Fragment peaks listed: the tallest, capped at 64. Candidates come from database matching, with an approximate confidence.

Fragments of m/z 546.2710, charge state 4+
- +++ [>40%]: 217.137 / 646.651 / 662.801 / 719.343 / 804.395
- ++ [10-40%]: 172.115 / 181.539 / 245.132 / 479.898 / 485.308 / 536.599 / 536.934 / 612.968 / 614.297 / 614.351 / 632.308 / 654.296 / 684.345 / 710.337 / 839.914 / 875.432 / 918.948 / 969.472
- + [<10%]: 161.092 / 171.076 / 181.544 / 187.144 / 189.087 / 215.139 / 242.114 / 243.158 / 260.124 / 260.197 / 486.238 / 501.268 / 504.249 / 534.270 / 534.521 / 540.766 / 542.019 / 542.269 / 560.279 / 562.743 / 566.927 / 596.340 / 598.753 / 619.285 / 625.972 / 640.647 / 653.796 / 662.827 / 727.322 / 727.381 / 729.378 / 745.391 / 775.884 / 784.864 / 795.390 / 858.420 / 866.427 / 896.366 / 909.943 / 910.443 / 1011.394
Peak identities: 161.092 -> int(TS-CO); 171.076 -> int(TS-H2O); 187.144 -> int(IT-CO); 189.087 -> int(TS); 215.139 -> int(IT); 217.137 -> a2; 242.114 -> int(TSA-H2O); 243.158 -> y4²⁺; 245.132 -> b2; 260.124 -> int(TSA); 260.197 -> y2; 485.308 -> y4; 486.238 -> b5-H2O; 504.249 -> b5; 542.019 -> p-NH3⁴⁺; 542.269 -> p-NH3⁴⁺ M+1; 562.743 -> y9²⁺; 596.340 -> y5-H2O; 614.297 -> b7-H2O; 614.351 -> y5; 619.285 -> y10²⁺; 632.308 -> b7; 653.796 -> y11-H2O²⁺; 654.296 -> y11-H2O²⁺ M+1; 662.801 -> y11²⁺; 710.337 -> y12-H2O²⁺; 719.343 -> y12²⁺; 727.381 -> b8-H2O; 729.378 -> y6; 745.391 -> b8; 775.884 -> y13²⁺; 795.390 -> y14-H2O²⁺; 804.395 -> y14²⁺; 839.914 -> y15²⁺; 858.420 -> y7; 866.427 -> y16-H2O²⁺; 875.432 -> y16²⁺; 909.943 -> y17-H2O²⁺; 910.443 -> y17-NH3²⁺; 918.948 -> y17²⁺; 969.472 -> y18²⁺; 1011.394 -> y8
What it could be:
1. MITSAAGIISLLDEDEPQLK plus a calcium ion in place of two protons (+37.947 Da), site not determined - 90%
Neutral mass: 2181.055 Da

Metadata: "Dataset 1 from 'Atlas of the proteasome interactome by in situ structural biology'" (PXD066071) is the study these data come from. Species: Homo sapiens. Cells crosslinked with SDA and UV, streptavidin pull-down, TEV elution, digestion; peptides fractionated by size exclusion (Superdex 30) then SCX; Orbitrap Eclipse, BoxCar acquisition, optional FAIMS. The sample: treatment: in situ SDA crosslinking with UV; fraction: SEC fraction 5. The peptides result from digestion with trypsin. The peptides were measured on Orbitrap Eclipse.